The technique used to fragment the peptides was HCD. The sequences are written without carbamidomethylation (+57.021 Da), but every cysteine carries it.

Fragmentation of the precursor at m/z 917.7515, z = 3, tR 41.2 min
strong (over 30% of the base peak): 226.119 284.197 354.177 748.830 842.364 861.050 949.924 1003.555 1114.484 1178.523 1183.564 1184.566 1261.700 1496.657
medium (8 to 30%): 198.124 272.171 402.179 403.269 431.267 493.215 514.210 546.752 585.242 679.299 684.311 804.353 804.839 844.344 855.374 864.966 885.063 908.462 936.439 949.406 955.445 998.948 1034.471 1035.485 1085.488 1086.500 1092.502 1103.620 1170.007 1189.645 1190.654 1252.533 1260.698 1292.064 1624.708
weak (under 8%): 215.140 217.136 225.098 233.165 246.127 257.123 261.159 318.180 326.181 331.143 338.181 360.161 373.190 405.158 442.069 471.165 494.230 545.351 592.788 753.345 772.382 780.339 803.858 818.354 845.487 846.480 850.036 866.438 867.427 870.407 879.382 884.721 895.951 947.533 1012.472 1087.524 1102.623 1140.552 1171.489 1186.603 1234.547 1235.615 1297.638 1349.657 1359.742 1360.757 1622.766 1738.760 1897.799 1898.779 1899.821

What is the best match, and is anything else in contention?
VAPQQCAVCLQPFCHLYWGCTR (confidence 99%)

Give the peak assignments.
ion	m/z
y4	493.215
y5	679.299
y6	842.364
y7	955.445
y8	1092.502
y8(2+)	546.752
y9	1252.533
y11	1496.657
y11(2+)	748.830
y12	1624.708
y14	1897.799
y14(2+)	949.406
y15(2+)	998.948
y16(2+)	1034.471
y17(2+)	1114.484
y18(2+)	1178.523
y20(3+)	861.050
y21(3+)	884.721
b6	684.311
y5-18(2+)	331.143
y12-18(2+)	803.858
y12-17(2+)	804.353
y18-17(2+)	1170.007
int. PQQ	354.177
int. VCL	373.190
int. CLQ	402.179
int. PFC	405.158
int. PQQC	514.210
int. PQQCA	585.242
y21(3+) 13C	885.063